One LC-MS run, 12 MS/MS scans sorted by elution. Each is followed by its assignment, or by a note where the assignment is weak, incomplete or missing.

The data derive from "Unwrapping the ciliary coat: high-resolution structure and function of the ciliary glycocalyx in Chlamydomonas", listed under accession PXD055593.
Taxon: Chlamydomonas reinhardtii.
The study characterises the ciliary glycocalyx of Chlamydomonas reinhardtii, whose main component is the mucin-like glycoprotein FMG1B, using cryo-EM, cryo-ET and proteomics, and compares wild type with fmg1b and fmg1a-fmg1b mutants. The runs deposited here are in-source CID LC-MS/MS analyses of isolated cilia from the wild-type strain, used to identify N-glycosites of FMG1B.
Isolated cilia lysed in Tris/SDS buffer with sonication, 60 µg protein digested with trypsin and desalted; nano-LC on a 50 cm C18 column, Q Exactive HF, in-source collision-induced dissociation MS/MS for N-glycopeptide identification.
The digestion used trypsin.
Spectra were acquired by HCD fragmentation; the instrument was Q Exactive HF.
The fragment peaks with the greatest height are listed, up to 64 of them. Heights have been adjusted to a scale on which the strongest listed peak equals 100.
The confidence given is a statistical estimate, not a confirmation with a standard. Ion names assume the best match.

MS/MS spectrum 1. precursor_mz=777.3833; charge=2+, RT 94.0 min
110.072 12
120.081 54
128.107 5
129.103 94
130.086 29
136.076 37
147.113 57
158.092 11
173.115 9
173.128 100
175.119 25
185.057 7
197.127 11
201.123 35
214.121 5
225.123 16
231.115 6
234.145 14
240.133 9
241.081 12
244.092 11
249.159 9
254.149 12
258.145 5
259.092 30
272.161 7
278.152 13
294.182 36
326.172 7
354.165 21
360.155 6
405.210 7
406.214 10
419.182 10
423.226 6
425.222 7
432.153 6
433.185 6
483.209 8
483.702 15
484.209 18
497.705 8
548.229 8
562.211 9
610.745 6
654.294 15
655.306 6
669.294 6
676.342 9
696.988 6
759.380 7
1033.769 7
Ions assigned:
120.081	Imm-F
129.103	y1-18
130.086	y1-17
147.113	y1
173.128	a2
201.123	b2
254.149	b3-18
272.161	b3
278.152	y2
425.222	y3
669.294	y5
Best hit: TVAEKDQIEDFMK - 85% / another sequence or form - 15%
Explained intensity: 47%

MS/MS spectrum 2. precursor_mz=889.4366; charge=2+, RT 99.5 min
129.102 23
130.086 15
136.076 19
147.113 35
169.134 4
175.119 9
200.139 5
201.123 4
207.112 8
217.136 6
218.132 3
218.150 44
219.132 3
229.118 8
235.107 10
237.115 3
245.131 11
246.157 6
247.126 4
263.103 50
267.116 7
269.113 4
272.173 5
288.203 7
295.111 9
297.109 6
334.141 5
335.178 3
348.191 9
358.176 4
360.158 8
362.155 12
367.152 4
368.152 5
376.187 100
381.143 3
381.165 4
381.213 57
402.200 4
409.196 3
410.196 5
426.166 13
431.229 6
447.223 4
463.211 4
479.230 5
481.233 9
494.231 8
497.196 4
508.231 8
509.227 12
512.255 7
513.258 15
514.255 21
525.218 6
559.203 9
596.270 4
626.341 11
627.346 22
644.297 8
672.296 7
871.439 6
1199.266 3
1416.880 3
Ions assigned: no ion series assigned
Best hit: not identified

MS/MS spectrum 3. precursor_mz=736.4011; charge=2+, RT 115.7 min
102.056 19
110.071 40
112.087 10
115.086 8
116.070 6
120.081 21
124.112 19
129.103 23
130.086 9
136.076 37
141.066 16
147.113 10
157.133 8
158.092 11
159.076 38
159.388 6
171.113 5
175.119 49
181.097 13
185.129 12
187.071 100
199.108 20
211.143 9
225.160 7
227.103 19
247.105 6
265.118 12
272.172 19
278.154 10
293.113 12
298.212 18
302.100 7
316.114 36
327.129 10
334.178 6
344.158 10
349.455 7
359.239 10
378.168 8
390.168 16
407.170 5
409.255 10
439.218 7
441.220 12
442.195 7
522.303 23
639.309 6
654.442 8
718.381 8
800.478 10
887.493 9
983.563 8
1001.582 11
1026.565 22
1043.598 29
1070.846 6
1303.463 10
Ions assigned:
102.056	Imm-E
112.087	Imm-R-17
136.076	Imm-Y
158.092	y1-17
159.076	a2
175.119	y1
187.071	b2
199.108	int(PE-28)
211.143	int(LP)
227.103	int(PE)
265.118	int(EY-28)
272.172	y2
293.113	int(EY)
316.114	b3
390.168	int(PEY)
409.255	y6^2+
522.303	y8^2+
654.442	y5
800.478	y6-17
1026.565	y8-17
1043.598	y8
Best hit: GEELPEYLLRPR - 95%
Explained intensity: 57% | Species: Chlamydomonas reinhardtii

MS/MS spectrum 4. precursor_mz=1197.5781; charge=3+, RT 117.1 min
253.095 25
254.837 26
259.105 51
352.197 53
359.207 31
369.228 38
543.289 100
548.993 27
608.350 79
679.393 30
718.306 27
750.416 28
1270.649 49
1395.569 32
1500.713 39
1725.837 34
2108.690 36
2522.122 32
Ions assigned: no ion series assigned
Best hit: no peptide assigned

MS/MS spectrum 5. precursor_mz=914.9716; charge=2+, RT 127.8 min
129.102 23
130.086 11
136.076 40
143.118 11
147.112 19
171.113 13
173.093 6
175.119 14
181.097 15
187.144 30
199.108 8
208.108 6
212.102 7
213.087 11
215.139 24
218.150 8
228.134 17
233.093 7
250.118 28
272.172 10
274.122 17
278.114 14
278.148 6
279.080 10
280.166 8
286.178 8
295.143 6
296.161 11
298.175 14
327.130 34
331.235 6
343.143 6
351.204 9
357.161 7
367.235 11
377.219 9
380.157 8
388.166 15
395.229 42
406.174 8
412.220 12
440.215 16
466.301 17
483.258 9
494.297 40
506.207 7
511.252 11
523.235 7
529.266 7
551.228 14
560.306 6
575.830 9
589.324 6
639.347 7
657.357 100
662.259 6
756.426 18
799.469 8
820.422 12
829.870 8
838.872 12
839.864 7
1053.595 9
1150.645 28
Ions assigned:
129.102	y1-18
130.086	y1-17
147.112	y1
187.144	a2
215.139	b2
286.178	b3
589.324	y6
799.469	y8
Best hit: TLATPDLGC(+57.02)TPINLGTGK - 35% / another sequence or form - 65%

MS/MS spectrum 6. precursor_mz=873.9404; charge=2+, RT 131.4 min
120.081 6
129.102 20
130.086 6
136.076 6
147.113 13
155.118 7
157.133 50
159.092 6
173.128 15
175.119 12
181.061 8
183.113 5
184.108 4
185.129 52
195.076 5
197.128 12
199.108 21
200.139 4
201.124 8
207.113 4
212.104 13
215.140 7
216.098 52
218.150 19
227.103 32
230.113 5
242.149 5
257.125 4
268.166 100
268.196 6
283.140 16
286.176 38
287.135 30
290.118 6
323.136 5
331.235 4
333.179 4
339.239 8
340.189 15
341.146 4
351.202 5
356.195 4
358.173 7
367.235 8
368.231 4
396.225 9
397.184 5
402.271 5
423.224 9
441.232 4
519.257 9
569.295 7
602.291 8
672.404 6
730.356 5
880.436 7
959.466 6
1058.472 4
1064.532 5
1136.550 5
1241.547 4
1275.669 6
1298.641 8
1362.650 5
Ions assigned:
129.102	y1-18
130.086	y1-17
147.113	y1
200.139	y2-18
201.124	y2-17
216.098	b2
218.150	y2
257.125	int(AAN)
283.140	int(ANP)
287.135	b3
290.118	int(SMA)
331.235	y3
341.146	b4-17
358.173	b4
396.225	int(PNAI)
397.184	int(ANPN)
402.271	y4
880.436	y8
Best hit: SQAANPNAIMESMALAK - 90%
Explained intensity: 28% | Species: Chlamydomonas reinhardtii

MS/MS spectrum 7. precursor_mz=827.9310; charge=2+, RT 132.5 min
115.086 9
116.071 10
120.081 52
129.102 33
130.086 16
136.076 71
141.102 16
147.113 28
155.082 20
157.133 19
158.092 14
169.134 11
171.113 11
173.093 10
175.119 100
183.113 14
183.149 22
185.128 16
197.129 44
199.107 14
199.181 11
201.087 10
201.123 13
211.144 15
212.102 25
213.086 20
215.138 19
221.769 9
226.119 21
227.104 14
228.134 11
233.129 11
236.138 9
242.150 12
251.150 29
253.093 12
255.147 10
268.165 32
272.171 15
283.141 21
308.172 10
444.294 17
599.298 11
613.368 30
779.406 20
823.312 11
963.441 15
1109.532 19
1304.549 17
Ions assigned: no ion series assigned
Best hit: unassigned

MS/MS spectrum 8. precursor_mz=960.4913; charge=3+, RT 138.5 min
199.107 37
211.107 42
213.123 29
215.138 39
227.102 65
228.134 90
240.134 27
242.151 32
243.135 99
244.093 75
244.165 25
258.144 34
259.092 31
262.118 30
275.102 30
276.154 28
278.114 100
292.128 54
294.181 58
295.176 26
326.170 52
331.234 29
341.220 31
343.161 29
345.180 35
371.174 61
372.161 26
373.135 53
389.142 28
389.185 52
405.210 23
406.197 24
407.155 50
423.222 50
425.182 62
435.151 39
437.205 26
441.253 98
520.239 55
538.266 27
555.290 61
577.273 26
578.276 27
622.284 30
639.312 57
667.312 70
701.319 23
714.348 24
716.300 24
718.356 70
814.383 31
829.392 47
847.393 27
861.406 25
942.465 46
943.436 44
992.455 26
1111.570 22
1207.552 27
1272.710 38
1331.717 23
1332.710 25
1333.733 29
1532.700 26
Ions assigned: no ion series assigned
Best hit: unassigned

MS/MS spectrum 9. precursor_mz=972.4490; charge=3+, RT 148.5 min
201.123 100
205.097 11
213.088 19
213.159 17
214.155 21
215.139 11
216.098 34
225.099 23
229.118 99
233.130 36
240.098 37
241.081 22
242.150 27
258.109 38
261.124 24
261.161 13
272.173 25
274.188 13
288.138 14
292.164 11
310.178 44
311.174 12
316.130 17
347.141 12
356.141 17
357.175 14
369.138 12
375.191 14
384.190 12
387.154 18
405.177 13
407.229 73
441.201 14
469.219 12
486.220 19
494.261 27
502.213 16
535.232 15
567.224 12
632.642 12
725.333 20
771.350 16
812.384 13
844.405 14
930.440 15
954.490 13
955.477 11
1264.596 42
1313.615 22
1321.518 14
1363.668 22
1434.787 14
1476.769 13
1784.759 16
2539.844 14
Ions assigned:
201.123	a2
229.118	b2
292.164	y2-18
310.178	y2
347.141	int(SQM)
369.138	int(EEQ-18)
387.154	int(EEQ)
407.229	y3
486.220	b4
494.261	y4
930.440	y8
1313.615	y12-64
Best hit: VEEQISQMLDDHIAM(+15.99)TQSMAFSPYK - 75% / VEEQISQM(+15.99)LDDHIAMTQSMAFSPYK - 15%
The doubt is over which residue is modified.
Species: Chlamydomonas reinhardtii

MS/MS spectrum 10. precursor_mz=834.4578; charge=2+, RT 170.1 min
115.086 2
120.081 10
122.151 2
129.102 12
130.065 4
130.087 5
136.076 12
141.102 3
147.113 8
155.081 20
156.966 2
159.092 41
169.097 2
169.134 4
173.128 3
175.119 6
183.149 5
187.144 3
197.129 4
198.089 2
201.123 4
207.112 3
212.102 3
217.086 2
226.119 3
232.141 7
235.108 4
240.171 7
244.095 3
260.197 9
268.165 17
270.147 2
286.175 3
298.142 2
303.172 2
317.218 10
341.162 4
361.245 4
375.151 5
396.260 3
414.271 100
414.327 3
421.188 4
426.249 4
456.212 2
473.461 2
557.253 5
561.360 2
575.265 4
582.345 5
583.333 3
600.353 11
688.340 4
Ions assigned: no ion series assigned
Best hit: no peptide assigned

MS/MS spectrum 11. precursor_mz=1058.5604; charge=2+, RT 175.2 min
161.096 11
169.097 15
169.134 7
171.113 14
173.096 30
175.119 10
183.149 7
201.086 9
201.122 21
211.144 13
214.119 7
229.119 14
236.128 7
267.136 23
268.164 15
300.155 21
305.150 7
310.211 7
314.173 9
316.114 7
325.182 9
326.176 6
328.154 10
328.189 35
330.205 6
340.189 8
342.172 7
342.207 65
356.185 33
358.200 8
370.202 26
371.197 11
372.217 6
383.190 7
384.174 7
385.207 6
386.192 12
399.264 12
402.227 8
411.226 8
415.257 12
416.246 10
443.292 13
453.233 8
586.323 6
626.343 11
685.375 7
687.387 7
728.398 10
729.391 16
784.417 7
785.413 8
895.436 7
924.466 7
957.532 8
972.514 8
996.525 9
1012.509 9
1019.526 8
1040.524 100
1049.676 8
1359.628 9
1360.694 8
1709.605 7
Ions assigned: no ion series assigned
Best hit: unknown

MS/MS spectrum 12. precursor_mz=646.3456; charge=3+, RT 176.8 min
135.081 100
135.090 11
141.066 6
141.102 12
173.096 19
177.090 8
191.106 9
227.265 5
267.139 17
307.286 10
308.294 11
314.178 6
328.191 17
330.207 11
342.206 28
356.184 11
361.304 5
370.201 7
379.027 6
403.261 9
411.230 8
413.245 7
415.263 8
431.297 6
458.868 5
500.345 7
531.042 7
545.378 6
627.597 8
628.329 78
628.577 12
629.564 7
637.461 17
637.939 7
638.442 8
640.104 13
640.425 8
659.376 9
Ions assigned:
628.329	b6
Best hit: SLDGRVSGGLAAPQPAESPK - 25% / another sequence or form - 75%